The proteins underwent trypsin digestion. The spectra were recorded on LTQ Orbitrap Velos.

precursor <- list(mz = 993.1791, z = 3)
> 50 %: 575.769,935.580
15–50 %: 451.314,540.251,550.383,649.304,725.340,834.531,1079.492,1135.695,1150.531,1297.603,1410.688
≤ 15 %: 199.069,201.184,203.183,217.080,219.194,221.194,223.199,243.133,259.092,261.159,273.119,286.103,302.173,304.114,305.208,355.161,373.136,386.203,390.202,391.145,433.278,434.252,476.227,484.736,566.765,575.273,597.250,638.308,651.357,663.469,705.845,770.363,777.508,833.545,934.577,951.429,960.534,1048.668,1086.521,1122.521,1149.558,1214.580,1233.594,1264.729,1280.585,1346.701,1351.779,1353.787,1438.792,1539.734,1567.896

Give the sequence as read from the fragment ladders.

Precursor record: m/z 993.1791 | charge 3+ | neutral mass 2976.515 Da.

y-ion series, C-terminus onward, starting at 19.018 (water plus a proton):
y1 451.314: +432.296 = K(+304.21)
y2 550.383: +99.069 = V
y3 663.469: +113.086 = L/I
y4 777.508: +114.039 = N
y5 834.531: +57.023 = G
y6 935.580: +101.049 = T
y7 1048.668: +113.088 = L/I
y8 1135.695: +87.027 = S
y9 1264.729: +129.034 = E
y10 1351.779: +87.050 = S
y11 1438.792: +87.013 = S
Intact peptide (MH+) less the final y ion: 1538.73 = an unresolved gap

b-ion series, N-terminus onward, starting at 1.007 (a proton):
b1 434.252: +433.245 = a mass that would fit E, after taking off the terminal +304.21
b3 638.308: +204.056 = a mass that would fit G + M(+15.99)
b4 725.340: +87.032 = S
b6 951.429: +226.089 = a mass that would fit E + P
b7 1079.492: +128.063 = Q
b8 1150.531: +71.039 = A
b9 1297.603: +147.072 = F
b10 1410.688: +113.085 = L/I
b11 1539.734: +129.046 = E

Combined: [433.245][204.056]S[226.089]QAFLESSESLTGNLVK(itraq8). These steps give only the mass of each gap. L stands for leucine or isoleucine, which have the same mass.

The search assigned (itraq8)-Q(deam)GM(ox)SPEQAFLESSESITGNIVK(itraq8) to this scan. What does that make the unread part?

The gap of 433.245 is (itraq8)-Q(deam), calculated 433.248.
The gap of 204.056 is GM(ox), calculated 204.057.
The gap of 226.089 is PE, calculated 226.095.
Whole peptide: calculated 2976.521 Da, measured 2976.515.

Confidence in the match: 99%
Matched peaks:
y6: 935.580
y2: 550.383
y1: 451.314
b8: 1150.531
y5: 834.531
b9: 1297.603
b4: 725.340
b7: 1079.492
b10: 1410.688
y8: 1135.695
b1: 434.252
b11: 1539.734
b6: 951.429
b3: 638.308
y4: 777.508
y3: 663.469
y7: 1048.668
internal-LE: 243.133
y10: 1351.779
internal-ESS-H2O: 286.103
internal-PEQ: 355.161
internal-FL: 261.159
y11: 1438.792
internal-FLE: 390.202
y9: 1264.729
b9-CH4SO: 1233.594
internal-ITGN: 386.203
internal-ES-H2O: 199.069
internal-TGN: 273.119
internal-ES: 217.080
internal-SSES: 391.145
internal-ESS: 304.114
b9-NH3: 1280.585